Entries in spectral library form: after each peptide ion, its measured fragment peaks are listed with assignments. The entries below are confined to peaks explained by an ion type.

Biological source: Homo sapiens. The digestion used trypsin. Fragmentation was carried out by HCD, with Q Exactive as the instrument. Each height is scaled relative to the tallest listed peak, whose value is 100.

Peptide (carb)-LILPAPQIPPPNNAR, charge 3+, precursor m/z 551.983
129.1018	44	a1
141.1018	7	internal-PA-CO
157.0966	36	b1
169.0964	9	internal-PA
175.1181	7	y1
198.1227	8	internal-PQ-CO
199.1794	5	internal-IL-CO
226.1177	55	internal-PQ
227.1742	5	internal-IL
242.1856	4	a2
270.1803	51	b2
286.1476	4	y5^2+
334.6760	16	y6^2+
339.2019	18	internal-PQI
383.2026	55	y7^2+
383.2643	14	b3
394.2068	20	internal-PAPQ
507.2911	23	internal-PAPQI
554.2640	5	y5-NH3
571.2924	19	y5
636.3437	26	y12^2+
651.3174	6	y6-NH3
668.3449	23	y6
692.8872	10	y13^2+
748.3683	6	y7-NH3
765.3972	100	y7
878.4811	7	y8
Est. probability: 0.90